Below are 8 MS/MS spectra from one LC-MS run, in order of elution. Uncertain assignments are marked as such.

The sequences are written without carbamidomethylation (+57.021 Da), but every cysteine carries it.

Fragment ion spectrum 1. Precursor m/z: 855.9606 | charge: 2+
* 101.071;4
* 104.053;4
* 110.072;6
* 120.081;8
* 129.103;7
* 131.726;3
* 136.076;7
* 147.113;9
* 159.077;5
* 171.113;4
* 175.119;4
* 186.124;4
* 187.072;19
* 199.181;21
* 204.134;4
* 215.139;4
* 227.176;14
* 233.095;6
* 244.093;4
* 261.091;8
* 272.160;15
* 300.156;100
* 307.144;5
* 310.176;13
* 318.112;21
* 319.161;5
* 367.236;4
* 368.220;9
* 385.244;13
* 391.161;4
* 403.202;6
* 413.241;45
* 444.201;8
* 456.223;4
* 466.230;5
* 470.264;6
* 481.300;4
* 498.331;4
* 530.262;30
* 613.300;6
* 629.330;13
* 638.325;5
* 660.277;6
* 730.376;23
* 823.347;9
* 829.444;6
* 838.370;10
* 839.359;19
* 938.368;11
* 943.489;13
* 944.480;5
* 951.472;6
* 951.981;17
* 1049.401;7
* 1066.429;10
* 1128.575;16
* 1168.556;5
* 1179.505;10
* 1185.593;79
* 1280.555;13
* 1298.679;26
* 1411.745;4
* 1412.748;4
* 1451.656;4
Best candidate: GEILIGGQNVTVGYYK (confident)
Molecular formula: C78H123N19O24; Theoretical neutral mass: 1709.8988 Da; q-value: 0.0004; Stretches of unproven order: G1-E2, G7-Q8, G13-Y14
Marked peaks:
* 101.071;4 (Imm-Q)
* 104.053;4 (?)
* 110.072;6 (?)
* 120.081;8 (?)
* 129.103;7 (y1-H2O)
* 131.726;3 (?)
* 136.076;7 (Imm-Y)
* 147.113;9 (y1)
* 159.077;5 (a2)
* 171.113;4 (int IG)
* 175.119;4 (?)
* 186.124;4 (?)
* 187.072;19 (b2)
* 199.181;21 (int IL-CO)
* 204.134;4 (?)
* 215.139;4 (?)
* 227.176;14 (int IL)
* 233.095;6 (?)
* 244.093;4 (?)
* 261.091;8 (?)
* 272.160;15 (a3)
* 300.156;100 (b3)
* 307.144;5 (?)
* 310.176;13 (y2)
* 318.112;21 (?)
* 319.161;5 (?)
* 367.236;4 (?)
* 368.220;9 (?)
* 385.244;13 (a4)
* 391.161;4 (?)
* 403.202;6 (?)
* 413.241;45 (b4)
* 444.201;8 (?)
* 456.223;4 (?)
* 466.230;5 (?)
* 470.264;6 (?)
* 481.300;4 (?)
* 498.331;4 (?)
* 530.262;30 (y4)
* 613.300;6 (?)
* 629.330;13 (y5)
* 638.325;5 (?)
* 660.277;6 (?)
* 730.376;23 (y6)
* 823.347;9 (?)
* 829.444;6 (y7)
* 838.370;10 (?)
* 839.359;19 (?)
* 938.368;11 (?)
* 943.489;13 (y8)
* 944.480;5 (?)
* 951.472;6 (?)
* 951.981;17 (?)
* 1049.401;7 (?)
* 1066.429;10 (?)
* 1128.575;16 (y10)
* 1168.556;5 (y11-NH3)
* 1179.505;10 (?)
* 1185.593;79 (y11)
* 1280.555;13 (?)
* 1298.679;26 (y12)
* 1411.745;4 (?)
* 1412.748;4 (?)
* 1451.656;4 (?)

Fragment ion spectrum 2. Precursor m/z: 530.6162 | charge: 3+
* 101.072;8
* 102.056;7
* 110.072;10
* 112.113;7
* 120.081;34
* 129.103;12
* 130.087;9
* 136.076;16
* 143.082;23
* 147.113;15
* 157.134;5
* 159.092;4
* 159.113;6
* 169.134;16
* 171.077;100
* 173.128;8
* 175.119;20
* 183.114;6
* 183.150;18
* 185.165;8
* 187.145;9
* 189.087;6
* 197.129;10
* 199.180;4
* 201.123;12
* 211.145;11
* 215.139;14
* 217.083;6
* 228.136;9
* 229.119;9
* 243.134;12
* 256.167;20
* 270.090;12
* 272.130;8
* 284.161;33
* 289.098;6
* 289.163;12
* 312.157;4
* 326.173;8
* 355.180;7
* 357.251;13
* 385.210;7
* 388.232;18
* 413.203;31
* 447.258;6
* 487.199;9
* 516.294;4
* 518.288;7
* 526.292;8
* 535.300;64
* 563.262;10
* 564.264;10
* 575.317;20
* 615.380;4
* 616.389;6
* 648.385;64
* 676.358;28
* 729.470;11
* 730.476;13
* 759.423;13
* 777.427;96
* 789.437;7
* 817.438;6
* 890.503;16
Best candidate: GDVEVISTLTGAAASAK (fairly confident)
Molecular formula: C67H116N18O26; Theoretical neutral mass: 1588.8308 Da; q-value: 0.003; Stretches of unproven order: G1-S7, A13-A16
Marked peaks:
* 101.072;8 (?)
* 102.056;7 (Imm-E)
* 110.072;10 (?)
* 112.113;7 (?)
* 120.081;34 (?)
* 129.103;12 (y1-H2O)
* 130.087;9 (y1-NH3)
* 136.076;16 (?)
* 143.082;23 (?)
* 147.113;15 (y1)
* 157.134;5 (?)
* 159.092;4 (?)
* 159.113;6 (?)
* 169.134;16 (?)
* 171.077;100 (?)
* 173.128;8 (?)
* 175.119;20 (?)
* 183.114;6 (?)
* 183.150;18 (?)
* 185.165;8 (?)
* 187.145;9 (?)
* 189.087;6 (?)
* 197.129;10 (?)
* 199.180;4 (?)
* 201.123;12 (y2-NH3)
* 211.145;11 (?)
* 215.139;14 (?)
* 217.083;6 (?)
* 228.136;9 (?)
* 229.119;9 (?)
* 243.134;12 (?)
* 256.167;20 (?)
* 270.090;12 (?)
* 272.130;8 (?)
* 284.161;33 (?)
* 289.098;6 (?)
* 289.163;12 (?)
* 312.157;4 (?)
* 326.173;8 (?)
* 355.180;7 (?)
* 357.251;13 (?)
* 385.210;7 (?)
* 388.232;18 (?)
* 413.203;31 (?)
* 447.258;6 (y5)
* 487.199;9 (?)
* 516.294;4 (?)
* 518.288;7 (y6)
* 526.292;8 (?)
* 535.300;64 (?)
* 563.262;10 (?)
* 564.264;10 (?)
* 575.317;20 (y7)
* 615.380;4 (?)
* 616.389;6 (?)
* 648.385;64 (?)
* 676.358;28 (y8)
* 729.470;11 (?)
* 730.476;13 (?)
* 759.423;13 (?)
* 777.427;96 (?)
* 789.437;7 (y9)
* 817.438;6 (?)
* 890.503;16 (y10)

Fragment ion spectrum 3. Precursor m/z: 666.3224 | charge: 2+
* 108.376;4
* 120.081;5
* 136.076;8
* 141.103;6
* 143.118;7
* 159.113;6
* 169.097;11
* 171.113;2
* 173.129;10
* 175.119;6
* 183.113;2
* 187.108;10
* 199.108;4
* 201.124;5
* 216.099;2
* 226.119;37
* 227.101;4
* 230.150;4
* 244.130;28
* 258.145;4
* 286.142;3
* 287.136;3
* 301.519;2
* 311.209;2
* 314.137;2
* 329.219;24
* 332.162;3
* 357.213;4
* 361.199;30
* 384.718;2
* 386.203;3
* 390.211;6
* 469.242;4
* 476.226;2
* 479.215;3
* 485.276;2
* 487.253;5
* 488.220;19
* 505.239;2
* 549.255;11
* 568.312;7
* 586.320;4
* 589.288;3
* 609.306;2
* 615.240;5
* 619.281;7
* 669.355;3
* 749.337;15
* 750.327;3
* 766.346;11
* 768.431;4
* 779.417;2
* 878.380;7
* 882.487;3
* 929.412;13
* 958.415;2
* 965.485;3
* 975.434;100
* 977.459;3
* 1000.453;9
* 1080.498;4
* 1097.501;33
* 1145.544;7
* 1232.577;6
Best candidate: VSGLPESWDWR (confident)
Molecular formula: C61H86N16O18; Theoretical neutral mass: 1330.6306 Da; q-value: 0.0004; Stretches of unproven order: S7-W8
Marked peaks:
* 108.376;4 (?)
* 120.081;5 (?)
* 136.076;8 (?)
* 141.103;6 (?)
* 143.118;7 (int GL-CO)
* 159.113;6 (a2)
* 169.097;11 (b2-H2O)
* 171.113;2 (int GL)
* 173.129;10 (?)
* 175.119;6 (y1)
* 183.113;2 (?)
* 187.108;10 (b2)
* 199.108;4 (int PE-CO)
* 201.124;5 (?)
* 216.099;2 (?)
* 226.119;37 (b3-H2O)
* 227.101;4 (int PE)
* 230.150;4 (?)
* 244.130;28 (b3)
* 258.145;4 (int SGL)
* 286.142;3 (?)
* 287.136;3 (?)
* 301.519;2 (?)
* 311.209;2 (?)
* 314.137;2 (int PES)
* 329.219;24 (a4)
* 332.162;3 (?)
* 357.213;4 (b4)
* 361.199;30 (y2)
* 384.718;2 (?)
* 386.203;3 (?)
* 390.211;6 (?)
* 469.242;4 (?)
* 476.226;2 (y3)
* 479.215;3 (y7-H2O^2)
* 485.276;2 (?)
* 487.253;5 (?)
* 488.220;19 (y7^2)
* 505.239;2 (?)
* 549.255;11 (?)
* 568.312;7 (?)
* 586.320;4 (?)
* 589.288;3 (?)
* 609.306;2 (?)
* 615.240;5 (int PESWD)
* 619.281;7 (?)
* 669.355;3 (?)
* 749.337;15 (y5)
* 750.327;3 (?)
* 766.346;11 (?)
* 768.431;4 (?)
* 779.417;2 (?)
* 878.380;7 (y6)
* 882.487;3 (?)
* 929.412;13 (?)
* 958.415;2 (y7-NH3)
* 965.485;3 (?)
* 975.434;100 (y7)
* 977.459;3 (?)
* 1000.453;9 (?)
* 1080.498;4 (?)
* 1097.501;33 (?)
* 1145.544;7 (y9)
* 1232.577;6 (y10)

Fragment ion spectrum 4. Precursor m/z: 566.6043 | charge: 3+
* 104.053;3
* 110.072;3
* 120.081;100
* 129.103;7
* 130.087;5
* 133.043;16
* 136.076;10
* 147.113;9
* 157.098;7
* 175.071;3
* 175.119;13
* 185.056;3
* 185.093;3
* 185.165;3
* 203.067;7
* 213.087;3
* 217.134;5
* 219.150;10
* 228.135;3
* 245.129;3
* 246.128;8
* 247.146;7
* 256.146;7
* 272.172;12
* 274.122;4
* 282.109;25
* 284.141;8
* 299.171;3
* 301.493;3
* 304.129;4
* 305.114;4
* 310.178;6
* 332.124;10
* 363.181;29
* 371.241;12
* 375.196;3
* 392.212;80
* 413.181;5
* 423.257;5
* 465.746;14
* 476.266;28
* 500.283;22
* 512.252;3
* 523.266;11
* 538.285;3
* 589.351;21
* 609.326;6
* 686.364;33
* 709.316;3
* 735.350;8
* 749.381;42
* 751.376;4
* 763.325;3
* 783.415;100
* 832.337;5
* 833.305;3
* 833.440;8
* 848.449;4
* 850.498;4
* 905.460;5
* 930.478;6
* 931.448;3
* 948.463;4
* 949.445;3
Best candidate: VFANTDDSVCLLGMR (confident)
Molecular formula: C71H116N20O24S2; Theoretical neutral mass: 1696.7913 Da; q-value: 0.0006; Stretches of unproven order: V1-F2, A3-D7, G13-M14
Marked peaks:
* 104.053;3 (Imm-M)
* 110.072;3 (?)
* 120.081;100 (Imm-F)
* 129.103;7 (?)
* 130.087;5 (?)
* 133.043;16 (Imm-C(cam))
* 136.076;10 (?)
* 147.113;9 (?)
* 157.098;7 (?)
* 175.071;3 (?)
* 175.119;13 (y1)
* 185.056;3 (?)
* 185.093;3 (?)
* 185.165;3 (?)
* 203.067;7 (?)
* 213.087;3 (?)
* 217.134;5 (?)
* 219.150;10 (a2)
* 228.135;3 (?)
* 245.129;3 (?)
* 246.128;8 (?)
* 247.146;7 (b2)
* 256.146;7 (?)
* 272.172;12 (?)
* 274.122;4 (?)
* 282.109;25 (?)
* 284.141;8 (?)
* 299.171;3 (?)
* 301.493;3 (?)
* 304.129;4 (?)
* 305.114;4 (?)
* 310.178;6 (?)
* 332.124;10 (?)
* 363.181;29 (y3)
* 371.241;12 (?)
* 375.196;3 (y6^2)
* 392.212;80 (?)
* 413.181;5 (?)
* 423.257;5 (?)
* 465.746;14 (?)
* 476.266;28 (y4)
* 500.283;22 (?)
* 512.252;3 (?)
* 523.266;11 (?)
* 538.285;3 (?)
* 589.351;21 (y5)
* 609.326;6 (?)
* 686.364;33 (?)
* 709.316;3 (?)
* 735.350;8 (?)
* 749.381;42 (y6)
* 751.376;4 (?)
* 763.325;3 (b7)
* 783.415;100 (?)
* 832.337;5 (?)
* 833.305;3 (?)
* 833.440;8 (?)
* 848.449;4 (y7)
* 850.498;4 (?)
* 905.460;5 (?)
* 930.478;6 (?)
* 931.448;3 (?)
* 948.463;4 (?)
* 949.445;3 (?)

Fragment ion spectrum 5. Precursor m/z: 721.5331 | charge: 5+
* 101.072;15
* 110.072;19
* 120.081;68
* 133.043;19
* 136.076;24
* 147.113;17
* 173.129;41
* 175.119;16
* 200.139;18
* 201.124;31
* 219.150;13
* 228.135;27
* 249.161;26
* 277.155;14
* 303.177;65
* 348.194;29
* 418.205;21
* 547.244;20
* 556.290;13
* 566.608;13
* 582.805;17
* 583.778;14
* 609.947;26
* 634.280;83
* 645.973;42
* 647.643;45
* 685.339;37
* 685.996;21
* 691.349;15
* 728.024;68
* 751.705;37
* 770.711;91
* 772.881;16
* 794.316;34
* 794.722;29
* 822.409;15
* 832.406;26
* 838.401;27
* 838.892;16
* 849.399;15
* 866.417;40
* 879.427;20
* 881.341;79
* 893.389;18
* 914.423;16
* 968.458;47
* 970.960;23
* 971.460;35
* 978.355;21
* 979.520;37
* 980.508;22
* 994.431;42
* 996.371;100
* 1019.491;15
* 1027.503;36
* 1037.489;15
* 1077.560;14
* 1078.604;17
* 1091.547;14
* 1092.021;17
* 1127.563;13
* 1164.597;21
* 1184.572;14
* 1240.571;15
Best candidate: TPLHAAAESGHVDICHMLIQAGANIDSCSEDQR (fairly confident)
Molecular formula: C147H235N47O53S3; Theoretical neutral mass: 3602.6300 Da; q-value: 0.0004; Stretches of unproven order: T1-M17, A23-N24
Marked peaks:
* 101.072;15 (Imm-Q)
* 110.072;19 (Imm-H)
* 120.081;68 (?)
* 133.043;19 (Imm-C(cam))
* 136.076;24 (?)
* 147.113;17 (?)
* 173.129;41 (?)
* 175.119;16 (y1)
* 200.139;18 (int NI-CO)
* 201.124;31 (?)
* 219.150;13 (?)
* 228.135;27 (int NI)
* 249.161;26 (?)
* 277.155;14 (?)
* 303.177;65 (y2)
* 348.194;29 (?)
* 418.205;21 (y3)
* 547.244;20 (y4)
* 556.290;13 (?)
* 566.608;13 (?)
* 582.805;17 (?)
* 583.778;14 (?)
* 609.947;26 (b17^3)
* 634.280;83 (y5)
* 645.973;42 (?)
* 647.643;45 (b18^3)
* 685.339;37 (b19^3)
* 685.996;21 (?)
* 691.349;15 (b14-H2O^2)
* 728.024;68 (b20^3)
* 751.705;37 (b21^3)
* 770.711;91 (b22^3)
* 772.881;16 (?)
* 794.316;34 (y6)
* 794.722;29 (?)
* 822.409;15 (?)
* 832.406;26 (b24^3)
* 838.401;27 (?)
* 838.892;16 (?)
* 849.399;15 (?)
* 866.417;40 (?)
* 879.427;20 (?)
* 881.341;79 (y7)
* 893.389;18 (?)
* 914.423;16 (b17^2)
* 968.458;47 (?)
* 970.960;23 (b18^2)
* 971.460;35 (b18^2 isotope)
* 978.355;21 (y8-H2O)
* 979.520;37 (?)
* 980.508;22 (?)
* 994.431;42 (?)
* 996.371;100 (y8)
* 1019.491;15 (?)
* 1027.503;36 (b19^2)
* 1037.489;15 (?)
* 1077.560;14 (?)
* 1078.604;17 (?)
* 1091.547;14 (?)
* 1092.021;17 (?)
* 1127.563;13 (?)
* 1164.597;21 (?)
* 1184.572;14 (?)
* 1240.571;15 (?)

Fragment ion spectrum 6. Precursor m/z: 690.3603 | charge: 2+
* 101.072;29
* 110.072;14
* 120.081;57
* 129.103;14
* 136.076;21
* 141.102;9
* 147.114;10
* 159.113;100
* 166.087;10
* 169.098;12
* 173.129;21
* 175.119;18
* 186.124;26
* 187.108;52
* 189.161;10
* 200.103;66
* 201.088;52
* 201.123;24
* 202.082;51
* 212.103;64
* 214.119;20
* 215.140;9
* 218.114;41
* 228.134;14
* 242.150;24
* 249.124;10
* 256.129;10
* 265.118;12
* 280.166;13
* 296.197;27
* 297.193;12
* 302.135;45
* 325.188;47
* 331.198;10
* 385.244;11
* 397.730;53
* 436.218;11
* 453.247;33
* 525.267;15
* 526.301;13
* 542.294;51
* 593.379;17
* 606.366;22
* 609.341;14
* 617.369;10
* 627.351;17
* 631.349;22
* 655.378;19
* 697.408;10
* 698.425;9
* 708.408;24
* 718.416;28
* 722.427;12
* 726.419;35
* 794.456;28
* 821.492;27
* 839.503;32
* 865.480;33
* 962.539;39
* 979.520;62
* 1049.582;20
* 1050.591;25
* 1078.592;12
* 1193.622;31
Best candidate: SVDVNFTESLLR (confident)
Molecular formula: C60H98N16O21; Theoretical neutral mass: 1378.7092 Da; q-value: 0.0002; Stretches of unproven order: S1-V2, E8-L11
Marked peaks:
* 101.072;29 (?)
* 110.072;14 (?)
* 120.081;57 (Imm-F)
* 129.103;14 (?)
* 136.076;21 (?)
* 141.102;9 (?)
* 147.114;10 (?)
* 159.113;100 (a2)
* 166.087;10 (?)
* 169.098;12 (b2-H2O)
* 173.129;21 (?)
* 175.119;18 (y1)
* 186.124;26 (?)
* 187.108;52 (b2)
* 189.161;10 (?)
* 200.103;66 (?)
* 201.088;52 (?)
* 201.123;24 (?)
* 202.082;51 (?)
* 212.103;64 (?)
* 214.119;20 (?)
* 215.140;9 (?)
* 218.114;41 (?)
* 228.134;14 (?)
* 242.150;24 (?)
* 249.124;10 (?)
* 256.129;10 (?)
* 265.118;12 (?)
* 280.166;13 (?)
* 296.197;27 (?)
* 297.193;12 (?)
* 302.135;45 (b3)
* 325.188;47 (?)
* 331.198;10 (?)
* 385.244;11 (?)
* 397.730;53 (?)
* 436.218;11 (?)
* 453.247;33 (?)
* 525.267;15 (?)
* 526.301;13 (?)
* 542.294;51 (?)
* 593.379;17 (?)
* 606.366;22 (?)
* 609.341;14 (?)
* 617.369;10 (y5)
* 627.351;17 (?)
* 631.349;22 (?)
* 655.378;19 (?)
* 697.408;10 (?)
* 698.425;9 (?)
* 708.408;24 (?)
* 718.416;28 (y6)
* 722.427;12 (?)
* 726.419;35 (?)
* 794.456;28 (?)
* 821.492;27 (?)
* 839.503;32 (?)
* 865.480;33 (y7)
* 962.539;39 (?)
* 979.520;62 (y8)
* 1049.582;20 (?)
* 1050.591;25 (?)
* 1078.592;12 (y9)
* 1193.622;31 (y10)

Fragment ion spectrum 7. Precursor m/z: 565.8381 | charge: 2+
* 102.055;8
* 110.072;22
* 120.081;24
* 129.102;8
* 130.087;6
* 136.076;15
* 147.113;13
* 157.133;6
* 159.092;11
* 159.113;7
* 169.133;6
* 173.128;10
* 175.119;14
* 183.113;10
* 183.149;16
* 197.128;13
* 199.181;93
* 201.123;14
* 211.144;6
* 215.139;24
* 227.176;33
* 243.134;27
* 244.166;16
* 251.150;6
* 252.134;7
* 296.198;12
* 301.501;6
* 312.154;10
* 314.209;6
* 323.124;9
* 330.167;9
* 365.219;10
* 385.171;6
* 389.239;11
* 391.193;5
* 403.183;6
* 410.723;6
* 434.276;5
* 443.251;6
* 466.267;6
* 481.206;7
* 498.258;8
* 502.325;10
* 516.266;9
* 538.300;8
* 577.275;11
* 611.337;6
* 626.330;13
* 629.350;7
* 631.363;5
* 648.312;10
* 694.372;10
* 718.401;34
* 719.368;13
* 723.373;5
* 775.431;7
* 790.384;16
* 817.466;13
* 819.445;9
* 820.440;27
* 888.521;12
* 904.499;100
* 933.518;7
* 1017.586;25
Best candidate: ILSVSELLEK (leaning); alternatively ILSVSEILEK (doubtful)
Mass alone cannot separate the I and L versions.
Marked peaks (top candidate):
* 102.055;8 (Imm-E)
* 110.072;22 (?)
* 120.081;24 (?)
* 129.102;8 (y1-H2O)
* 130.087;6 (y1-NH3)
* 136.076;15 (?)
* 147.113;13 (y1)
* 157.133;6 (?)
* 159.092;11 (?)
* 159.113;7 (?)
* 169.133;6 (?)
* 173.128;10 (int LS-CO)
* 175.119;14 (?)
* 183.113;10 (int LS-H2O)
* 183.149;16 (?)
* 197.128;13 (?)
* 199.181;93 (a2)
* 201.123;14 (int LS)
* 211.144;6 (?)
* 215.139;24 (int EL-CO)
* 227.176;33 (b2)
* 243.134;27 (int EL)
* 244.166;16 (?)
* 251.150;6 (?)
* 252.134;7 (?)
* 296.198;12 (b3-H2O)
* 301.501;6 (?)
* 312.154;10 (int SEL-H2O)
* 314.209;6 (b3)
* 323.124;9 (?)
* 330.167;9 (int SEL)
* 365.219;10 (?)
* 385.171;6 (?)
* 389.239;11 (y3)
* 391.193;5 (?)
* 403.183;6 (int SVSE)
* 410.723;6 (?)
* 434.276;5 (?)
* 443.251;6 (int SELL)
* 466.267;6 (?)
* 481.206;7 (?)
* 498.258;8 (?)
* 502.325;10 (y4)
* 516.266;9 (?)
* 538.300;8 (?)
* 577.275;11 (?)
* 611.337;6 (b6-H2O)
* 626.330;13 (?)
* 629.350;7 (b6)
* 631.363;5 (y5)
* 648.312;10 (?)
* 694.372;10 (?)
* 718.401;34 (y6)
* 719.368;13 (?)
* 723.373;5 (?)
* 775.431;7 (?)
* 790.384;16 (?)
* 817.466;13 (y7)
* 819.445;9 (?)
* 820.440;27 (?)
* 888.521;12 (?)
* 904.499;100 (y8)
* 933.518;7 (?)
* 1017.586;25 (y9)

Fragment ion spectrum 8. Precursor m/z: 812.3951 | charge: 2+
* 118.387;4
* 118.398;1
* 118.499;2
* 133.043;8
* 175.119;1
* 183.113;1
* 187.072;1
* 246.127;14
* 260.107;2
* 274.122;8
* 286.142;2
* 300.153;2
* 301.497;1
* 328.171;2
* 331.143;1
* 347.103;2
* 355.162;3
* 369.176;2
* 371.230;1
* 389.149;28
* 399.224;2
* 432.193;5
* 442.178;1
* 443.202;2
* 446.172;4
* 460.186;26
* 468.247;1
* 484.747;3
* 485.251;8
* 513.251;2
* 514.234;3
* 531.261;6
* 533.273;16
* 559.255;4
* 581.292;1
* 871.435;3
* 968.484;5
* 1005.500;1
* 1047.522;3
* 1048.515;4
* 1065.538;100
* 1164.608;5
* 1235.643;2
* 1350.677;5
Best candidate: CLDAVPPSAIDYFR (confident)
Molecular formula: C73H110N18O22S; Theoretical neutral mass: 1622.7763 Da; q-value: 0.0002; Stretches of unproven order: C1-L2, S8-D11, Y12-F13
Marked peaks:
* 118.387;4 (?)
* 118.398;1 (?)
* 118.499;2 (?)
* 133.043;8 (a1)
* 175.119;1 (y1)
* 183.113;1 (?)
* 187.072;1 (int DA)
* 246.127;14 (a2)
* 260.107;2 (?)
* 274.122;8 (b2)
* 286.142;2 (int DAV)
* 300.153;2 (?)
* 301.497;1 (?)
* 328.171;2 (?)
* 331.143;1 (?)
* 347.103;2 (?)
* 355.162;3 (?)
* 369.176;2 (?)
* 371.230;1 (?)
* 389.149;28 (b3)
* 399.224;2 (int LDAV)
* 432.193;5 (a4)
* 442.178;1 (b4-H2O)
* 443.202;2 (?)
* 446.172;4 (?)
* 460.186;26 (b4)
* 468.247;1 (?)
* 484.747;3 (y8^2)
* 485.251;8 (y3)
* 513.251;2 (?)
* 514.234;3 (?)
* 531.261;6 (a5)
* 533.273;16 (y9^2)
* 559.255;4 (b5)
* 581.292;1 (int PPSAID)
* 871.435;3 (y7)
* 968.484;5 (y8)
* 1005.500;1 (?)
* 1047.522;3 (y9-H2O)
* 1048.515;4 (y9-NH3)
* 1065.538;100 (y9)
* 1164.608;5 (y10)
* 1235.643;2 (y11)
* 1350.677;5 (y12)

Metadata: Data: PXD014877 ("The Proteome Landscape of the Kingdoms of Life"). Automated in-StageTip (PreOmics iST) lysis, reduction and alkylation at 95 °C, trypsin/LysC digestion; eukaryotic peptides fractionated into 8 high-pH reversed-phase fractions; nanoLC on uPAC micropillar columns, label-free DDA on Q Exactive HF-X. Sample conditions: organism: Gallus gallus; fraction: high-pH fraction 7. For digestion, trypsin was used. MS2 fragmentation method: HCD.